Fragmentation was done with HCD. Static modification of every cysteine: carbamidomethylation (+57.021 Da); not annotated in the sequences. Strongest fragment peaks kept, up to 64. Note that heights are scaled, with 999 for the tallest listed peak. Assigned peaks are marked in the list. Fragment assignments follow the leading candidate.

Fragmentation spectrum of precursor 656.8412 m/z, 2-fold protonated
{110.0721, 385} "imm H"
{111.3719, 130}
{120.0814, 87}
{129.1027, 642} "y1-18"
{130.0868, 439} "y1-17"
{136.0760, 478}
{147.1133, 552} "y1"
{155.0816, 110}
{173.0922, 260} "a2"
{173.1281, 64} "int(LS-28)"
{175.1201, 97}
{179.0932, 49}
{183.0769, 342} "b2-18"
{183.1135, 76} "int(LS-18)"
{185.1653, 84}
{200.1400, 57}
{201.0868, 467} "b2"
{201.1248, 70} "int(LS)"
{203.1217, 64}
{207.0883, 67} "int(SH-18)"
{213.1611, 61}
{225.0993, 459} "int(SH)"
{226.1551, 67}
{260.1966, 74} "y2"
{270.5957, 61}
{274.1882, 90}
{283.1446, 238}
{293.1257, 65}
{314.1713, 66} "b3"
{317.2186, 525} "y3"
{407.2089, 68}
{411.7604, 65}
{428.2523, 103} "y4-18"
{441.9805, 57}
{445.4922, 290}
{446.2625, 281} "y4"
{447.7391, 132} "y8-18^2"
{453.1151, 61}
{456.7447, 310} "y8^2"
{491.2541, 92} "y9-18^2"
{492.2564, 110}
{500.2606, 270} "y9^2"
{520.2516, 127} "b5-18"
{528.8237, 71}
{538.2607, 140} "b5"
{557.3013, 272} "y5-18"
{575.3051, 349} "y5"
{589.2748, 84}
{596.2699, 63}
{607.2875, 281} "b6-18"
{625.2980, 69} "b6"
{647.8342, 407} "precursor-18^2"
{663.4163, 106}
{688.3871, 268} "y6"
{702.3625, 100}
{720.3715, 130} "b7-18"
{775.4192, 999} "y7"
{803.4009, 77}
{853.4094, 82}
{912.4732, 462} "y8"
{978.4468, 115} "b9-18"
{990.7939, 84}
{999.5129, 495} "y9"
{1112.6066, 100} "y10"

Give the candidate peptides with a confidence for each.
1) Q(deam)ALSHSIEEGLK - 0.99